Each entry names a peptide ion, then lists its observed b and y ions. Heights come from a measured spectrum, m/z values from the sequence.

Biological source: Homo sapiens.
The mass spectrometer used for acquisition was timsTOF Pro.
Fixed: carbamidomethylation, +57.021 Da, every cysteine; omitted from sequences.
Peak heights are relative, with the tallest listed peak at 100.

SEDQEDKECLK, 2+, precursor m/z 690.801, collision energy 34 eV
332.109 <88>[b(3)] 420.228 <73>[y(3)] 460.167 <17>[b(4)] 549.270 <73>[y(4)]
589.210 <80>[b(5)] 677.365 <66>[y(5)] 704.237 <58>[b(6)] 921.435 <100>[y(7)]
1164.520 <37>[y(9)]

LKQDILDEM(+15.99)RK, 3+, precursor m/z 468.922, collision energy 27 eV
242.186 <7>[b(2)] 290.150 <52>[y(4)^2] 347.663 <38>[y(5)^2] 370.245 <54>[b(3)]
450.249 <17>[y(3)] 460.747 <43>[y(7)^2] 485.272 <41>[b(4)] 518.261 <65>[y(8)^2]
579.292 <58>[y(4)] 582.290 <100>[y(9)^2] 598.356 <39>[b(5)] 646.337 <41>[y(10)^2]
694.319 <41>[y(5)] 807.403 <26>[y(6)] 826.467 <44>[b(7)] 920.487 <35>[y(7)]

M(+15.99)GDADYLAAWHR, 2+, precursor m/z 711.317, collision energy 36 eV
312.178 <100>[y(2)] 320.091 <87>[b(3)] 391.128 <56>[b(4)] 498.257 <100>[y(3)]
506.155 <78>[b(5)] 569.294 <90>[y(4)] 640.331 <72>[y(5)] 669.218 <58>[b(6)]
753.415 <99>[y(6)] 782.303 <13>[b(7)] 853.340 <72>[b(8)] 916.479 <49>[y(7)]
1031.506 <47>[y(8)] 1247.515 <70>[b(11)] 1274.591 <57>[y(11)]

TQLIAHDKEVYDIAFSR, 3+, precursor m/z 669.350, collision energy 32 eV
230.114 <60>[b(2)] 343.198 <42>[b(3)] 409.219 <59>[y(3)] 436.219 <37>[y(7)^2]
454.253 <26>[b(8)^2] 456.282 <31>[b(4)] 480.257 <64>[y(4)] 518.775 <31>[b(9)^2]
527.319 <22>[b(5)] 568.309 <100>[b(10)^2] 593.341 <49>[y(5)] 649.841 <17>[b(11)^2]
671.836 <19>[y(11)^2] 707.354 <42>[b(12)^2] 708.367 <78>[y(6)] 740.365 <25>[y(12)^2]
763.896 <29>[b(13)^2] 775.884 <69>[y(13)^2] 779.405 <24>[b(7)] 799.415 <46>[b(14)^2]
832.426 <43>[y(14)^2] 871.431 <50>[y(7)] 872.949 <11>[b(15)^2] 888.968 <54>[y(15)^2]
907.500 <19>[b(8)] 952.997 <10>[y(16)^2] 970.499 <21>[y(8)] 1036.542 <21>[b(9)]
1099.542 <15>[y(9)] 1135.611 <21>[b(10)] 1227.637 <19>[y(10)] 1298.674 <15>[b(11)]
1342.664 <10>[y(11)]

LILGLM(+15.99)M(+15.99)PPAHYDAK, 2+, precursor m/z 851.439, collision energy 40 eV
218.150 <94>[y(2)] 227.175 <71>[b(2)] 333.177 <10>[y(3)] 340.259 <48>[b(3)]
397.281 <46>[b(4)] 496.240 <46>[y(4)] 633.299 <46>[y(5)] 657.400 <32>[b(6)]
704.336 <68>[y(6)] 801.389 <50>[y(7)] 804.436 <65>[b(7)] 898.442 <100>[y(8)]
901.489 <40>[b(8)] 1045.477 <43>[y(9)] 1192.513 <78>[y(10)] 1362.618 <9>[y(12)]

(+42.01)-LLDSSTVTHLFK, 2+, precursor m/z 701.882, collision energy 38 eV
269.186 <25>[b(2)] 294.181 <27>[y(2)] 384.213 <25>[b(3)] 407.265 <46>[y(3)]
471.245 <28>[b(4)] 544.324 <45>[y(4)] 558.277 <11>[b(5)] 645.372 <100>[y(5)]
744.440 <20>[y(6)] 845.488 <13>[y(7)] 932.520 <6>[y(8)] 996.500 <18>[b(9)]
1019.552 <13>[y(9)] 1109.584 <14>[b(10)] 1134.579 <74>[y(10)] 1247.663 <26>[y(11)]

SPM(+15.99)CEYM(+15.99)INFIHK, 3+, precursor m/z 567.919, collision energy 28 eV
284.172 <54>[y(2)] 332.127 <48>[b(3)] 397.256 <25>[y(3)] 492.158 <51>[b(4)]
544.324 <62>[y(4)] 621.201 <92>[b(5)] 658.367 <100>[y(5)] 685.815 <68>[y(10)^2]
759.333 <75>[y(11)^2] 771.451 <59>[y(6)] 784.264 <81>[b(6)] 807.859 <59>[y(12)^2]
918.487 <33>[y(7)] 931.299 <36>[b(7)] 1081.550 <21>[y(8)]

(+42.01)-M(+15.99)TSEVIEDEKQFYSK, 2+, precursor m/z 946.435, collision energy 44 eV
234.145 <59>[y(2)] 291.101 <66>[b(2)] 378.133 <21>[b(3)] 397.208 <51>[y(3)]
507.176 <100>[b(4)] 544.277 <81>[y(4)] 606.244 <48>[b(5)] 672.335 <16>[y(5)]
719.328 <37>[b(6)] 800.430 <31>[y(6)] 848.371 <8>[b(7)] 929.473 <35>[y(7)]
1044.500 <36>[y(8)] 1173.542 <20>[y(9)] 1286.626 <9>[y(10)] 1385.695 <18>[y(11)]

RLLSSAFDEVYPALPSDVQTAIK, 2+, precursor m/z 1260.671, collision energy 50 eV
432.282 <73>[y(4)] 560.340 <91>[y(5)] 659.409 <100>[y(6)] 775.446 <82>[b(7)]
861.468 <56>[y(8)] 890.473 <88>[b(8)] 958.520 <95>[y(9)] 1071.604 <17>[y(10)]
1118.584 <88>[b(10)] 1281.647 <45>[b(11)] 1402.758 <88>[y(13)]

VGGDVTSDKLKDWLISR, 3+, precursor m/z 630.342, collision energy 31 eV
262.151 <29>[y(2)] 329.146 <36>[b(4)] 375.235 <52>[y(3)] 395.216 <28>[y(6)^2]
428.214 <20>[b(5)] 488.319 <65>[y(4)] 579.853 <65>[y(9)^2] 608.314 <46>[b(12)^2]
637.367 <51>[y(10)^2] 674.398 <40>[y(5)] 680.883 <72>[y(11)^2] 731.407 <72>[y(12)^2]
780.941 <22>[y(13)^2] 789.425 <19>[y(6)] 838.454 <18>[y(14)^2] 866.965 <42>[y(15)^2]
895.476 <100>[y(16)^2] 917.520 <19>[y(7)] 1030.604 <21>[y(8)] 1100.595 <46>[b(11)]
1273.726 <30>[y(10)] 1360.758 <16>[y(11)]